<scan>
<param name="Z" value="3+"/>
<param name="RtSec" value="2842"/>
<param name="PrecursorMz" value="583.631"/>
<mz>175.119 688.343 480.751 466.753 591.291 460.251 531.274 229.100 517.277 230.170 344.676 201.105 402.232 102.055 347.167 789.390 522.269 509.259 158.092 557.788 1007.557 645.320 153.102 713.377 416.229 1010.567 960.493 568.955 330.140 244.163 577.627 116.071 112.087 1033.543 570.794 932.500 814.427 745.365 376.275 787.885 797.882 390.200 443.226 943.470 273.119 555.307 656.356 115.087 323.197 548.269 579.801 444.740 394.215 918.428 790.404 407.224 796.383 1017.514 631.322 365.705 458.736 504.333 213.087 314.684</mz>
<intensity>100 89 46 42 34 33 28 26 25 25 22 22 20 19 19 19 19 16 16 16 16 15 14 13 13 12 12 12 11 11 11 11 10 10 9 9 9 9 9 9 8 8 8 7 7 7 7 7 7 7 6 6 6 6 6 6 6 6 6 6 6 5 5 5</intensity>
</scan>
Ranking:
1) (+229.16)-REGTGTETPMIGDR, probability 99%
Mods: a TMT 6/10/11-plex tag on the N-terminus; Chemical formula: C68[13C]4H122N21[15N]O26S; Theoretical neutral mass: 1747.8726 Da; Matched intensity: 69%; Species: Mus musculus; Residues whose order the peaks leave open: R1-G5, G12-D13
Labelled peaks:
102.055 → immonium E
112.087 → immonium R-17
158.092 → y1-17
175.119 → y1
201.105 → int PM-28
229.100 → int PM
230.170 → whole tag
273.119 → y2-17
330.140 → y3-17
344.676 → y6(2+)
347.167 → y3
365.705 → b5(2+)
407.224 → b6-18(2+)
416.229 → b6(2+)
443.226 → y4-17
460.251 → y4
480.751 → b7(2+)
522.269 → b8-18(2+)
531.274 → b8(2+)
555.307 → b3-17
570.794 → b9-18(2+)
577.627 → precursor-18(3+)
579.801 → b9(2+)
591.291 → y5
645.320 → b10(2+)
656.356 → b4-17
688.343 → y6
713.377 → b5-17
787.885 → b13(2+)
789.390 → y7
814.427 → b6-17
918.428 → y8
932.500 → a7
943.470 → b7-17
960.493 → b7

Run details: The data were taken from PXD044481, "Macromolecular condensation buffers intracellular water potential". Origin (species): Mus musculus. Sample conditions: material: primary lung fibroblasts; tmt channels: control, hypoosmotic, hyperosmotic, low temperature, high temperature (duplicates) mixed in one run. enzyme=trypsin. MS2 spectra: HCD, acquired on Q Exactive.